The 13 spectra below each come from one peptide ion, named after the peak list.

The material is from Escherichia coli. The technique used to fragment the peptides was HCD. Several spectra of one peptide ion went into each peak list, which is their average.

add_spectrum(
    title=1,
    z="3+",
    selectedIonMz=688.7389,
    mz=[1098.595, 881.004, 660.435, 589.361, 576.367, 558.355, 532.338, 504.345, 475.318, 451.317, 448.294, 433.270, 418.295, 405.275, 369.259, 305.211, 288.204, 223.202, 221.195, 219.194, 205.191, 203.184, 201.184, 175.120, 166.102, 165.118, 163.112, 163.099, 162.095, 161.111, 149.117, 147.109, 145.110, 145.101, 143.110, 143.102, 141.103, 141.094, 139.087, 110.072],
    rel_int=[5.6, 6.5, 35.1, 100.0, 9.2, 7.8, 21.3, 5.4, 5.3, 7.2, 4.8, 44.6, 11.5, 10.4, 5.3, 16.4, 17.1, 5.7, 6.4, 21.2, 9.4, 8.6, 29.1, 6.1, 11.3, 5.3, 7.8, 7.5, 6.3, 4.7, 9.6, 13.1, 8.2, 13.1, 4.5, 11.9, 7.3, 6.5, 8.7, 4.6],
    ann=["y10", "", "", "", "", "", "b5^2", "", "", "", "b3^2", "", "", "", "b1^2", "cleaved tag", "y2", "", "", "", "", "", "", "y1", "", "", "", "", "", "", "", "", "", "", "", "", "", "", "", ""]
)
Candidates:
- [iTRAQ8plex]-K[iTRAQ8plex]ASAPGQISVNDLR | fairly high
Mods: an iTRAQ 8-plex tag on the N-terminus and an iTRAQ 8-plex tag on K1
Theoretical neutral mass: 2063.1949 Da
Intensity explained: 14%
Bond coverage: 6 of 13

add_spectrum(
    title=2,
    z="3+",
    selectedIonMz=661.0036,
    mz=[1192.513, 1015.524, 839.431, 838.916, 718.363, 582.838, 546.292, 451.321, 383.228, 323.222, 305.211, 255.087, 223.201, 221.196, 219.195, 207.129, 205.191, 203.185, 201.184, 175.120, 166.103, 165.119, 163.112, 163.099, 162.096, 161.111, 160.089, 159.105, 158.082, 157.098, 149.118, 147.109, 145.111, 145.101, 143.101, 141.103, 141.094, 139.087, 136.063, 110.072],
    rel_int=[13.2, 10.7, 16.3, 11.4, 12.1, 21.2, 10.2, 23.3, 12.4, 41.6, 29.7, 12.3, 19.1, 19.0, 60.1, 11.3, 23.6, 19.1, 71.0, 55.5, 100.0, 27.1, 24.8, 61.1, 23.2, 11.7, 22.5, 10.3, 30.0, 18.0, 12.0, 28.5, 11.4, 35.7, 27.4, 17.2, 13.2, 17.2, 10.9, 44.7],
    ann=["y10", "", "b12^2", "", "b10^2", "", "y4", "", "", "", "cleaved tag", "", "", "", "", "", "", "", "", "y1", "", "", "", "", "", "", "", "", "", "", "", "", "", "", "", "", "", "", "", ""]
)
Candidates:
- [iTRAQ8plex]-NTLRPEMSSDEIER | fairly high
Mods: an iTRAQ 8-plex tag on the N-terminus
Theoretical neutral mass: 1979.9889 Da
Intensity explained: 13%
Bond coverage: 4 of 13

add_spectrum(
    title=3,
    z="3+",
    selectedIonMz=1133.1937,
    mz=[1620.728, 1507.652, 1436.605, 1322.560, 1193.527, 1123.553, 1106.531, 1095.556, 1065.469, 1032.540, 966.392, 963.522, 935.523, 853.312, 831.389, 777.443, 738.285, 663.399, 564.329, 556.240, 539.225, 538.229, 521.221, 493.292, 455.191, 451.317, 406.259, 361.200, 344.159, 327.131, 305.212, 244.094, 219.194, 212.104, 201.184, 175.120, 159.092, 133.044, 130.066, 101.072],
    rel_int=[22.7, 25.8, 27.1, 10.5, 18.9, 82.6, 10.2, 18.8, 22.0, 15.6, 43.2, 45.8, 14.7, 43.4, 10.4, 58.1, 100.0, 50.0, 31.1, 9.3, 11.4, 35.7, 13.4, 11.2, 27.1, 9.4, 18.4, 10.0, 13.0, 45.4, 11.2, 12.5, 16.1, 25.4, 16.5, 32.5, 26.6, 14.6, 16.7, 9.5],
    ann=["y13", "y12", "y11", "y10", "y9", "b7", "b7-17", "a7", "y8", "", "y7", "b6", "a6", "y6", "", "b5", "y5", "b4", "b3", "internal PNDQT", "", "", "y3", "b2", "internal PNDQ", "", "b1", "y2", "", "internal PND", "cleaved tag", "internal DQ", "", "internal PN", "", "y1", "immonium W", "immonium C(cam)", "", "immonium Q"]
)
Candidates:
- [iTRAQ8plex]-TSAVNWC[Carbamidomethyl]PNDQTVLANEQVIDGC[Carbamidomethyl]C[Carbamidomethyl]WR | high
Mods: an iTRAQ 8-plex tag on the N-terminus, carbamidomethylation on C7, carbamidomethylation on C23 and carbamidomethylation on C24
Theoretical neutral mass: 3396.5592 Da
Intensity explained: 86%
Bond coverage: 19 of 25

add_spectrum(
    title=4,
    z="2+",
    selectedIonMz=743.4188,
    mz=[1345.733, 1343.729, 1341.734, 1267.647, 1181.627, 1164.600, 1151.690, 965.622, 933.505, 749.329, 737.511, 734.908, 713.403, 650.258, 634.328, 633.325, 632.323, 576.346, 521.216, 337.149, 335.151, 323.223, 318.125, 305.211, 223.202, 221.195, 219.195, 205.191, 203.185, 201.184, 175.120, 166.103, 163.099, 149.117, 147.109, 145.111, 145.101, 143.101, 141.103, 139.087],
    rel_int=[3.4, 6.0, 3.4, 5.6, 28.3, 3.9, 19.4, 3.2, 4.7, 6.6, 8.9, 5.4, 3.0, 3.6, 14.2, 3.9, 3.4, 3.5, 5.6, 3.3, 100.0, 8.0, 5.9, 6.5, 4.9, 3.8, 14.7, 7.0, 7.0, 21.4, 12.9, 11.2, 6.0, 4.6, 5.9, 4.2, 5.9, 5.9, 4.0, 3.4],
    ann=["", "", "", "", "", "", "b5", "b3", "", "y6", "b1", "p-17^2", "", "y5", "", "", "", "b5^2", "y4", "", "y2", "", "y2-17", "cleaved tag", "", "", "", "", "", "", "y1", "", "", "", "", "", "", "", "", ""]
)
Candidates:
- [iTRAQ8plex]-K[iTRAQ8plex]VEADC[Carbamidomethyl]R | high
Mods: an iTRAQ 8-plex tag on the N-terminus, an iTRAQ 8-plex tag on K1 and carbamidomethylation on C6
Theoretical neutral mass: 1484.8231 Da
Intensity explained: 47%
Bond coverage: 5 of 6

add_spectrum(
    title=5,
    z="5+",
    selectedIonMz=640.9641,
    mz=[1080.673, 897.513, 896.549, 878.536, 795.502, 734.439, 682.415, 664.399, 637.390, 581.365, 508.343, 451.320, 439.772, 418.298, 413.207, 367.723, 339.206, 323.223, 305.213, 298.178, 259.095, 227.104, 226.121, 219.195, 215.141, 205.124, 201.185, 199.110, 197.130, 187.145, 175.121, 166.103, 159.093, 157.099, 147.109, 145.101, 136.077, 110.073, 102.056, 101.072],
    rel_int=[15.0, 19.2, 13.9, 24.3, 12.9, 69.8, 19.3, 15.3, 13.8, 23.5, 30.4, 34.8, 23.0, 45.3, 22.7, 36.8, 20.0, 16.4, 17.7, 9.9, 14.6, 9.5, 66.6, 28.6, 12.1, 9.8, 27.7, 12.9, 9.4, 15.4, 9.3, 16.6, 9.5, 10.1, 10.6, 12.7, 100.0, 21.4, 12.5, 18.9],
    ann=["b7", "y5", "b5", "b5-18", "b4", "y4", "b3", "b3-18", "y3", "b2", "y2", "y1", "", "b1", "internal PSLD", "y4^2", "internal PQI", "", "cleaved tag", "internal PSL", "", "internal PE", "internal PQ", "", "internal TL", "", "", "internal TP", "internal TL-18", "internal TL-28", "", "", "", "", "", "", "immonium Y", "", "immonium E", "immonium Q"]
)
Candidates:
- [iTRAQ8plex]-IYTLTLAPSLDSATITPQIYPEGK[iTRAQ8plex] | fairly high
Mods: an iTRAQ 8-plex tag on the N-terminus and an iTRAQ 8-plex tag on K24
Theoretical neutral mass: 3199.7842 Da
Intensity explained: 77%
Bond coverage: 11 of 23

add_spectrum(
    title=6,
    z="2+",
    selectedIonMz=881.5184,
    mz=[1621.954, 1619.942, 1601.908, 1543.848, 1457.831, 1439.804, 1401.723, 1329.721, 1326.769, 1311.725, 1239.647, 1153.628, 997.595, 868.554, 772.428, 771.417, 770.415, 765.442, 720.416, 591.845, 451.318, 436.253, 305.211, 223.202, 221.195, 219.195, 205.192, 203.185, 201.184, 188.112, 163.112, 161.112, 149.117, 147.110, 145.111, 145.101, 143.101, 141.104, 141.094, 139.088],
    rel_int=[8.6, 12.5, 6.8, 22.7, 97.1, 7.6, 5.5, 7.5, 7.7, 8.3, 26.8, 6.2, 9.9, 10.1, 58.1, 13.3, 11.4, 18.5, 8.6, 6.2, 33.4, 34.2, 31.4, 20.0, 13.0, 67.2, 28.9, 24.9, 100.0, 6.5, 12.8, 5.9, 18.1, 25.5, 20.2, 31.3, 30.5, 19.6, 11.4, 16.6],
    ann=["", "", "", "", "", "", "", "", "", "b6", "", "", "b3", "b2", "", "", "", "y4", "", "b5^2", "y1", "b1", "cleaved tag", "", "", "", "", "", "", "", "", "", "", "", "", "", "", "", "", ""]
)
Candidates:
- [iTRAQ8plex]-MK[iTRAQ8plex]EGQEK[iTRAQ8plex] | fairly high
Mods: an iTRAQ 8-plex tag on the N-terminus, an iTRAQ 8-plex tag on K2 and an iTRAQ 8-plex tag on K7
Theoretical neutral mass: 1761.0223 Da
Intensity explained: 17%
Bond coverage: 5 of 6

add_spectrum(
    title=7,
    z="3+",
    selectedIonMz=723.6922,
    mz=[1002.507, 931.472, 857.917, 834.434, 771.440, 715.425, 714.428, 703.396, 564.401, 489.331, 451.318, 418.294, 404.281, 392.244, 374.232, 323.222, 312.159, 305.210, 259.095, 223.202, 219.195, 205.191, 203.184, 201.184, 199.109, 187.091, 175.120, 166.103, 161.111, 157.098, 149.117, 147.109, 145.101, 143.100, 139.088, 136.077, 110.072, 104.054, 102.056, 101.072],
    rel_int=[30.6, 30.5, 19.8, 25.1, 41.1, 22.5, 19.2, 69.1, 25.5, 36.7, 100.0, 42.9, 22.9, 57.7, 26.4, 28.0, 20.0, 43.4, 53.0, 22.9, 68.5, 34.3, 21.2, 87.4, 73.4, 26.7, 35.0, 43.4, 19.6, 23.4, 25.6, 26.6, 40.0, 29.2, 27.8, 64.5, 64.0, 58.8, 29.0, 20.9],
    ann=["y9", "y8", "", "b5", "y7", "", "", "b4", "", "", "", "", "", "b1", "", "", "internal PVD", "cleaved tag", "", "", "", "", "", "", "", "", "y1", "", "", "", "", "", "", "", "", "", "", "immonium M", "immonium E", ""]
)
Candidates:
- [iTRAQ8plex]-SPVDMFN[Deamidated]AAC[Carbamidomethyl]GPESLIR | high
Mods: an iTRAQ 8-plex tag on the N-terminus, deamidation on N7 and carbamidomethylation on C10
Theoretical neutral mass: 2168.0549 Da
Intensity explained: 28%
Bond coverage: 7 of 16

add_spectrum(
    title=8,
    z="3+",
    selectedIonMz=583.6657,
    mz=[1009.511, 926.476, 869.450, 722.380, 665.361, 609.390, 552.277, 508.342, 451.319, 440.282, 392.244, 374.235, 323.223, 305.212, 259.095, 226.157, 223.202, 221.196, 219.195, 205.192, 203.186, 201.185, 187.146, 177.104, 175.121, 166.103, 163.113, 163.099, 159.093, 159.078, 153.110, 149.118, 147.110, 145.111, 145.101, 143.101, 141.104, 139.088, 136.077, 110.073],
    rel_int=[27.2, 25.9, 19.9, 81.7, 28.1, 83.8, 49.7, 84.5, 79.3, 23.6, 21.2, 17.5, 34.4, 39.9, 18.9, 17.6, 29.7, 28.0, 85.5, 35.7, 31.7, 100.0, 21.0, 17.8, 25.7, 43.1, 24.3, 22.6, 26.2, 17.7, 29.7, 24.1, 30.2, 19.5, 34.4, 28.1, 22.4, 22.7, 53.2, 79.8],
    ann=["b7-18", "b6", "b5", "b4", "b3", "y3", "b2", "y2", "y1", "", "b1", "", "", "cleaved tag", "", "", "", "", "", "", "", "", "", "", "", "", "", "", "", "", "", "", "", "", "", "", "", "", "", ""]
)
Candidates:
- [iTRAQ8plex]-SC[Carbamidomethyl]LGFGTLTGK[iTRAQ8plex] | high
Mods: an iTRAQ 8-plex tag on the N-terminus, carbamidomethylation on C2 and an iTRAQ 8-plex tag on K11
Theoretical neutral mass: 1747.9752 Da
Intensity explained: 36%
Bond coverage: 9 of 10

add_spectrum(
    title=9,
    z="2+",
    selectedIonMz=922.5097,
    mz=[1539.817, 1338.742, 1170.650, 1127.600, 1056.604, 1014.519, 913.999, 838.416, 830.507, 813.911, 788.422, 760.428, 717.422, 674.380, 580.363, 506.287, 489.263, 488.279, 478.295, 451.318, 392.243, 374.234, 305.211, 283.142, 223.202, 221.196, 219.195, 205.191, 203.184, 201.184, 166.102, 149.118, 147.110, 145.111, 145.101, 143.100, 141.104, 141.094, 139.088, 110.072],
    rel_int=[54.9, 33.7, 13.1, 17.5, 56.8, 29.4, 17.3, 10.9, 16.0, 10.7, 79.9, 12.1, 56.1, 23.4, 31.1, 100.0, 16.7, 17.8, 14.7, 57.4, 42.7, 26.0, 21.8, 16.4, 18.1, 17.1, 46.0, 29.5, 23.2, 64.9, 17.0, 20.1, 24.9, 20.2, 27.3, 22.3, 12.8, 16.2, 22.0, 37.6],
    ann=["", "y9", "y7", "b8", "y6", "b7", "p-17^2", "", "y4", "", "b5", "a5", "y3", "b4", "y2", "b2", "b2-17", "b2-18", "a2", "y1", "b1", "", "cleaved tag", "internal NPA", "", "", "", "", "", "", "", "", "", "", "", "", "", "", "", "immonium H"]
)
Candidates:
- [iTRAQ8plex]-SNPANPEIHEK[iTRAQ8plex] | high
Mods: an iTRAQ 8-plex tag on the N-terminus and an iTRAQ 8-plex tag on K11
Theoretical neutral mass: 1843.0049 Da
Intensity explained: 60%
Bond coverage: 8 of 10

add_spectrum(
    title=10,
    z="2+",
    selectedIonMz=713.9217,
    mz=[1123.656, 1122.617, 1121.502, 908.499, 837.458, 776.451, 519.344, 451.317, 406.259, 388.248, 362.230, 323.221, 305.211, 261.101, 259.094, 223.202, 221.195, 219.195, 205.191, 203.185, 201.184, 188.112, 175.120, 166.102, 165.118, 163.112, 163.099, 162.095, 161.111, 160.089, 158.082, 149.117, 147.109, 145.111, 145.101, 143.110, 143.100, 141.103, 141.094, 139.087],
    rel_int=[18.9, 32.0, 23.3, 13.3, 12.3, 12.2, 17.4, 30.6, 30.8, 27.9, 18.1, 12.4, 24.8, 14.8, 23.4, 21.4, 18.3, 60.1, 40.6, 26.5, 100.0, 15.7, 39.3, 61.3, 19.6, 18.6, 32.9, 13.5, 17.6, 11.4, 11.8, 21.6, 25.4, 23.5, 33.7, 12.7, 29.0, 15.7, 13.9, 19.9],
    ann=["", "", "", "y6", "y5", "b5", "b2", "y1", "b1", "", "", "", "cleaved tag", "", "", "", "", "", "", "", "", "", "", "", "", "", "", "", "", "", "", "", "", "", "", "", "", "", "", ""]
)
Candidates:
- [iTRAQ8plex]-TIAGEAEK[iTRAQ8plex] | fairly high
Mods: an iTRAQ 8-plex tag on the N-terminus and an iTRAQ 8-plex tag on K8
Theoretical neutral mass: 1425.8289 Da
Intensity explained: 14%
Bond coverage: 5 of 7

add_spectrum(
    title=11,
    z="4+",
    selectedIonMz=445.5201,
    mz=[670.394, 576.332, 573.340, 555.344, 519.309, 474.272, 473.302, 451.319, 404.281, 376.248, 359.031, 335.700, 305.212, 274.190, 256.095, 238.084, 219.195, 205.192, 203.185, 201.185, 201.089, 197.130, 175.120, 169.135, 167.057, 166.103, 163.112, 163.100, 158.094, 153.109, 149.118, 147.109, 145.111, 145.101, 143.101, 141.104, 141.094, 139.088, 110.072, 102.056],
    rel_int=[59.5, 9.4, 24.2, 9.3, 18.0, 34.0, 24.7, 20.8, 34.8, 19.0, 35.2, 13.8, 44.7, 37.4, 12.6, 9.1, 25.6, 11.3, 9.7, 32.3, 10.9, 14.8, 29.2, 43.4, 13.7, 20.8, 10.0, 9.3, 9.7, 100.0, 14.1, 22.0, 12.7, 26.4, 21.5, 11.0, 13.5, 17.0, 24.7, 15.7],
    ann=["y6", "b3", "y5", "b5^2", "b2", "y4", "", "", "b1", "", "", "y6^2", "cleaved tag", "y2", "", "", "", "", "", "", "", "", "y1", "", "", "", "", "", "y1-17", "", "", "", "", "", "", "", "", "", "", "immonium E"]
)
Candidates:
- [iTRAQ8plex]-VDGTK[iTRAQ8plex]PVAEVR | high
Mods: an iTRAQ 8-plex tag on the N-terminus and an iTRAQ 8-plex tag on K5
Theoretical neutral mass: 1778.0512 Da
Intensity explained: 37%
Bond coverage: 8 of 10

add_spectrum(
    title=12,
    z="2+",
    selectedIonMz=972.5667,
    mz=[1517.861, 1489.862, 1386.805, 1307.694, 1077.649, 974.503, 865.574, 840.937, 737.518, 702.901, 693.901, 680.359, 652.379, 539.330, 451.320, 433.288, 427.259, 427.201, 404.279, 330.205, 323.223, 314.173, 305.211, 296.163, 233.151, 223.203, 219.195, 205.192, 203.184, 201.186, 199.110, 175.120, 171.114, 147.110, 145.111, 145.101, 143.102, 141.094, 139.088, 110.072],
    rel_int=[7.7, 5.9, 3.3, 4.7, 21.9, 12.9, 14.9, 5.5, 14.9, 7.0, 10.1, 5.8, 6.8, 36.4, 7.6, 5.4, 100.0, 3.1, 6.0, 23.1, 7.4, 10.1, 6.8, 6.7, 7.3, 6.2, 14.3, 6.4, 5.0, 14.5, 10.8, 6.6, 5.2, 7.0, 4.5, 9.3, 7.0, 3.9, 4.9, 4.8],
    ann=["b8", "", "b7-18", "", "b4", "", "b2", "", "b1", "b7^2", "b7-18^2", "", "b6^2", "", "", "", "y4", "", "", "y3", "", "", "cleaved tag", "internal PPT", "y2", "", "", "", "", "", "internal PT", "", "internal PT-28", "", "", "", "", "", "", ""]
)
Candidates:
- [iTRAQ8plex]-K[iTRAQ8plex]QPDPETLPPTL | high
Mods: an iTRAQ 8-plex tag on the N-terminus and an iTRAQ 8-plex tag on K1
Theoretical neutral mass: 1943.1189 Da
Intensity explained: 55%
Bond coverage: 8 of 11

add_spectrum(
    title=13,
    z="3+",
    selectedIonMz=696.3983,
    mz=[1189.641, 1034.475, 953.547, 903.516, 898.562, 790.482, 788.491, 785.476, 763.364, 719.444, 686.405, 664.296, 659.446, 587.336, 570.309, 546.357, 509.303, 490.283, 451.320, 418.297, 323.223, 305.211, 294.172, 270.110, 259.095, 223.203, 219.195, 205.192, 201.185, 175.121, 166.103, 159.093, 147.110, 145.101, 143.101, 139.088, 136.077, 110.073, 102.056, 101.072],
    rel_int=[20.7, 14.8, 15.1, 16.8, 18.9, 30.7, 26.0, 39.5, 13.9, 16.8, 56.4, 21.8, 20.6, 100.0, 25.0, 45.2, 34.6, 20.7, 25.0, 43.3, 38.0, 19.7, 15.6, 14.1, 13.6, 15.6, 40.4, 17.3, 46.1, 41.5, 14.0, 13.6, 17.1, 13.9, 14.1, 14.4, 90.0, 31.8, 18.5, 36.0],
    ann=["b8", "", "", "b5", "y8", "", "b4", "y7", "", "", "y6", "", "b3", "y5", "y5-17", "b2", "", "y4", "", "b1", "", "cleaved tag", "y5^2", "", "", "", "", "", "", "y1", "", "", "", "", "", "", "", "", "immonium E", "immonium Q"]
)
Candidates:
- [iTRAQ8plex]-LQLEDGTQLVVPPAFR | high
Mods: an iTRAQ 8-plex tag on the N-terminus
Theoretical neutral mass: 2086.1729 Da
Intensity explained: 50%
Bond coverage: 11 of 15